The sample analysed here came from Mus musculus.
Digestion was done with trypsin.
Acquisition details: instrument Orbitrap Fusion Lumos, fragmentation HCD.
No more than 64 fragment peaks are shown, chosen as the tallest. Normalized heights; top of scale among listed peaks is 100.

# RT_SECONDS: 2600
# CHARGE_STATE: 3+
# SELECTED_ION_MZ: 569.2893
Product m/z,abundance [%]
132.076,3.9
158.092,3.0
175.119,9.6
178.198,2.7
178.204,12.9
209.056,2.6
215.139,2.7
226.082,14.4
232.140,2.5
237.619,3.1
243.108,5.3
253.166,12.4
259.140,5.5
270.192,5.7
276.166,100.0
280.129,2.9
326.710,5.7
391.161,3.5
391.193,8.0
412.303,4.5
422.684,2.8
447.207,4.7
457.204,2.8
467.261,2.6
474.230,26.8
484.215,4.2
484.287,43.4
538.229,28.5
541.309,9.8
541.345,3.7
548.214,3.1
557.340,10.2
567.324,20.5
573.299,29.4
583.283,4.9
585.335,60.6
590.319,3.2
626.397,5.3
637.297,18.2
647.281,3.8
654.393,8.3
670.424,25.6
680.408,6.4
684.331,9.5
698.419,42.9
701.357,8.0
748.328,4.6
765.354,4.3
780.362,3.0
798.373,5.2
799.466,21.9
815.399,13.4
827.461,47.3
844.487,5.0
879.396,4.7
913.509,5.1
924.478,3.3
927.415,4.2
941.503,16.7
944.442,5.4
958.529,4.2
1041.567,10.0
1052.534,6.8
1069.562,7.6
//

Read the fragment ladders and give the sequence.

Precursor m/z = 569.2893, charge = 3+, neutral mass = 1704.846 Da.

Start at 19.018 (water plus a proton) and follow the y series from the C-terminus:
y1 175.119: +156.101 = R
y2 276.166: +101.047 = T
y3 391.193: +115.027 = D
y4 538.229: +147.036 = M(+15.99)
y5 637.297: +99.068 = V
y6 765.354: +128.057 = Q
y7 879.396: +114.042 = N
Between the last y ion and the whole peptide (MH+): 826.46 = an open gap

b series (read from the N-terminus; start 1.007, a proton):
b2 270.192: +269.185 = possibly L/I + R
b4 484.287: +214.095 = possibly D + V
b5 585.335: +101.048 = T
b6 698.419: +113.084 = L/I
b7 827.461: +129.042 = E
b8 941.503: +114.042 = N
b9 1069.562: +128.059 = Q

Putting the steps together: {269.185}{214.095}TLENQVM(ox)DTR. This is not a full sequence. L stands for leucine or isoleucine, which have the same mass.

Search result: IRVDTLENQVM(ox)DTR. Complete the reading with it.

269.185 Da is IR, whose residues add up to 269.185.
214.095 Da is VD, whose residues add up to 214.095.
Peptide mass: 1704.846 Da (calculated).

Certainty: confident
Peak assignments:
ion	m/z
y1-NH3+	158.092
y1+	175.119
internal TL	215.139
internal NQ	243.108
b2-NH3+	253.166
y2-NH3+	259.140
b2+	270.192
y2+	276.166
y3+	391.193
b4-NH3+	467.261
y4-CH4SO+	474.230
b4+	484.287
y4+	538.229
a5+	557.340
b5-H2O+	567.324
y5-CH4SO+	573.299
b5+	585.335
y5+	637.297
a6+	670.424
b6-H2O+	680.408
b6+	698.419
y6-CH4SO+	701.357
y6-NH3+	748.328
y6+	765.354
a7+	799.466
y7-CH4SO+	815.399
b7+	827.461
y7+	879.396
a8+	913.509
b8-NH3+	924.478
b8+	941.503
y8-CH4SO+	944.442
a9+	1041.567
b9-NH3+	1052.534
b9+	1069.562